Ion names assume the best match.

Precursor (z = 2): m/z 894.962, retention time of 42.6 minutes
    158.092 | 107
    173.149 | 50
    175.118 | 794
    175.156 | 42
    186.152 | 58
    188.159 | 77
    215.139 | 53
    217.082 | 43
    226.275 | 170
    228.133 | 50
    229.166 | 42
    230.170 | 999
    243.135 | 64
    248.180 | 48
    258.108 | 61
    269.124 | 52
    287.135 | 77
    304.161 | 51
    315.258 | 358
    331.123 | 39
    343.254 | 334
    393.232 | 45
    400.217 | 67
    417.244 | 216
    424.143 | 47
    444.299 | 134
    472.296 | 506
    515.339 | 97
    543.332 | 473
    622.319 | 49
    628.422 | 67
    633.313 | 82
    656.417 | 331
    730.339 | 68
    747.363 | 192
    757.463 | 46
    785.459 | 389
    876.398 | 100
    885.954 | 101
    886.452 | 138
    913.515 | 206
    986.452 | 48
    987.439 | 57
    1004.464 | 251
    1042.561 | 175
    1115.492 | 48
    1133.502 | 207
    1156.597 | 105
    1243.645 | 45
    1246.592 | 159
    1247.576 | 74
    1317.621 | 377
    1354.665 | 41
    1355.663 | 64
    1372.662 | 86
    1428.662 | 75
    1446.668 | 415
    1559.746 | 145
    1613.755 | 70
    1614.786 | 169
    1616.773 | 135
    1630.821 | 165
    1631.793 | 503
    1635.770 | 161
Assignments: [(158.092, "y1-NH3"), (175.118, "y1"), (215.139, "internal LE-CO"), (217.082, "internal SE"), (230.170, "intact tag"), (243.135, "internal LE"), (258.108, "internal EQ"), (287.135, "y2-NH3"), (304.161, "y2"), (315.258, "a1"), (331.123, "internal ENS"), (343.254, "b1"), (400.217, "y3-NH3"), (417.244, "y3"), (444.299, "a2"), (472.296, "b2"), (515.339, "a3"), (543.332, "b3"), (628.422, "a4"), (633.313, "y5"), (656.417, "b4"), (730.339, "y6-NH3"), (747.363, "y6"), (757.463, "a5"), (785.459, "b5"), (876.398, "y7"), (885.954, "prec-H2O++"), (886.452, "prec-NH3++"), (913.515, "b6"), (986.452, "y8-H2O"), (987.439, "y8-NH3"), (1004.464, "y8"), (1042.561, "b7"), (1115.492, "y9-H2O"), (1133.502, "y9"), (1156.597, "b8"), (1243.645, "b9"), (1246.592, "y10"), (1317.621, "y11"), (1354.665, "b10-H2O"), (1355.663, "b10-NH3"), (1372.662, "b10"), (1428.662, "y12-H2O"), (1446.668, "y12"), (1614.786, "b12")]
Matches:
#1 (+229.16)-IEALEQENSELER (prob. 0.99)
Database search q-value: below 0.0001 | Organism: Homo sapiens | Residues whose order the peaks leave open: none

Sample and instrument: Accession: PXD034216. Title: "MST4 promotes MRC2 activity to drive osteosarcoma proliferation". Sample origin: Homo sapiens. The sample: strain: SaOS-2; material: osteosarcoma cells; tmt mix: MST4 overexpression and empty vector control, three replicates each. Peptides were generated by digestion with trypsin. The fragmentation method was HCD, and the measurements were made on Orbitrap Fusion.